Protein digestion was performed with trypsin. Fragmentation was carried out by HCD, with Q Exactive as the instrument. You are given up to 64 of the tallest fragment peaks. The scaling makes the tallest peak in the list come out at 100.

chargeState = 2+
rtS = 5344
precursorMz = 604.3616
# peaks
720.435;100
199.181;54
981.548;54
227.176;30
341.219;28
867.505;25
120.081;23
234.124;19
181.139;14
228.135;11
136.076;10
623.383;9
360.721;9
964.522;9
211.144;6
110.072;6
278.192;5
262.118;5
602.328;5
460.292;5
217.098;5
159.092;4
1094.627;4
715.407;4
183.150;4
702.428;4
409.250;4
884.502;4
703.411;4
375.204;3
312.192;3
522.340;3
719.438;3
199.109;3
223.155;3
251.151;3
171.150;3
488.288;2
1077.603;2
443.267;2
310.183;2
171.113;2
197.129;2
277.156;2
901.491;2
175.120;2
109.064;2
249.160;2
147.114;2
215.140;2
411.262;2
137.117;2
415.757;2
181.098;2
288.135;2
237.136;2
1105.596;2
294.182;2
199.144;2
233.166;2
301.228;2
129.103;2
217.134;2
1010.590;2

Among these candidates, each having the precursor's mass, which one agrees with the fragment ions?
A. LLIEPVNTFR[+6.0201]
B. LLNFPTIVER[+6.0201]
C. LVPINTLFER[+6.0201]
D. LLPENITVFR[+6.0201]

B, peptide LLNFPTIVER[+6.0201]. Looking at matched b and y ions, we get 4 for A, 14 for B, 3 for C and 5 for D.

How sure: confident, 99%
Fragment ions: 120.081 = imm(F); 171.113 = internal PT-CO; 181.098 = internal PT-H2O; 181.139 = y1; 197.129 = internal TI-H2O; 199.109 = internal PT; 199.181 = a2; 215.140 = internal TI; 227.176 = b2; 228.135 = internal LN; 234.124 = internal NF-CO; 262.118 = internal NF; 310.183 = y2; 312.192 = y5++; 341.219 = b3; 360.721 = y6++; 375.204 = internal LNF; 409.250 = y3; 411.262 = internal PTIV; 460.292 = a4; 488.288 = b4; 522.340 = y4; 623.383 = y5; 702.428 = y6-H2O; 703.411 = y6-NH3; 720.435 = y6; 867.505 = y7; 964.522 = y8-NH3; 981.548 = y8; 1077.603 = y9-NH3; 1094.627 = y9